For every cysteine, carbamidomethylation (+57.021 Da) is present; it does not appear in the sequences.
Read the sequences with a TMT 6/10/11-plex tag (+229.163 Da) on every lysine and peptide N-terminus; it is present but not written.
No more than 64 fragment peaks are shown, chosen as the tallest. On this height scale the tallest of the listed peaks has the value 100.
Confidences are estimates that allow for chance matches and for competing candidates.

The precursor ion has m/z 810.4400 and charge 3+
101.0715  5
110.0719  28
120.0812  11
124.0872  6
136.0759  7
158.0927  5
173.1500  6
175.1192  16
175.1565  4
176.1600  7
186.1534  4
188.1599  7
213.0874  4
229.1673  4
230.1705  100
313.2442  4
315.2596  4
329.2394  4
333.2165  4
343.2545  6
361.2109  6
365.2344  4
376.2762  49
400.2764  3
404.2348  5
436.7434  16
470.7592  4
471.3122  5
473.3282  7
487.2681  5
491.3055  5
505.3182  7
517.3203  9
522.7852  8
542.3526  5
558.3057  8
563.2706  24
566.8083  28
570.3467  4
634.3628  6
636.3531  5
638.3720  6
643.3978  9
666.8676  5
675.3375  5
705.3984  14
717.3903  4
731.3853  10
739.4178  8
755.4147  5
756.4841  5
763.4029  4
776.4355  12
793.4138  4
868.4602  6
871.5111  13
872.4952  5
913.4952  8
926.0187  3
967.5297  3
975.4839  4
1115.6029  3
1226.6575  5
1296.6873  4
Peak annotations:
y1 376.28
y2 505.32
y3 634.36
y4 705.40
y5 776.44
y6 913.50
b1 343.25
b2 471.31
b3 542.35
b4 643.40
b5 756.48
b6 871.51
b10-CH4SO 1226.66
a1 315.26
imm. Q 101.07
imm. H 110.07
cleaved tag 230.17
Putative peptide: LQATLDM(+15.99)QSGIIHAAEEK
How sure: 0.90
Other candidates: none found
Molecular formula: C99[13C]8H179N25[15N]2O34S; Monoisotopic mass: 2428.3038 Da; Precursor mass error: -2.3 ppm; Explained intensity: 48%; Precursor neutral mass: 2428.298 Da; Order taken from the database: M7-I12

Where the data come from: Origin (species): Mus musculus. Sample conditions: material: skeletal muscle. Proteolysis: trypsin. MS used: Q Exactive HF.